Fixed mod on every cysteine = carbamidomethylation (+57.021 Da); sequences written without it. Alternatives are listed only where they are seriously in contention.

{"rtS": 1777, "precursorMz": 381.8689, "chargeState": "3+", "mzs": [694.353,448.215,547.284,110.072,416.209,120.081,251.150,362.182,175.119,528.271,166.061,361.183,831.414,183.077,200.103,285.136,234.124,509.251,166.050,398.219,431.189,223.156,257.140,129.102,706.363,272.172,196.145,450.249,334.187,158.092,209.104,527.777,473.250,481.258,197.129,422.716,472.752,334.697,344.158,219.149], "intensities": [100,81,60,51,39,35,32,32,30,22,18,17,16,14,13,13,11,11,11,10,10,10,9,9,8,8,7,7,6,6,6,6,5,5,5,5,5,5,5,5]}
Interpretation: AQIHFVSGER (99%)
Modified residues: none; Molecular formula: C50H78N16O15; Precursor error: +1.4 ppm; Source protein: Heparan sulfate glucosamine 3-O-sulfotransferase 2 (HS3ST2, Q9Y278); Location: 267-276; Observed mass: 1142.585 Da; Order not fixed by the main ion series: A1-Q2, G8-E9
Labelled peaks:
  175.119 y1
  361.183 y3
  448.215 y4
  547.284 y5
  694.353 y6
  831.414 y7
  416.209 y7²⁺
  472.752 y8²⁺
  200.103 b2
  450.249 b4
  158.092 y1-NH3
  344.158 y3-NH3
  431.189 y4-NH3
  527.777 y9-H2O²⁺
  528.271 y9-NH3²⁺
  183.077 b2-NH3
  223.156 int IH-CO
  251.150 int IH
  257.140 int HF-CO
  285.136 int HF
  398.219 int IHF
  110.072 imm(H)
  120.081 imm(F)
  473.250 y8²⁺ 13C

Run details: Sample source (organism): Homo sapiens. The technique used to fragment the peptides was HCD.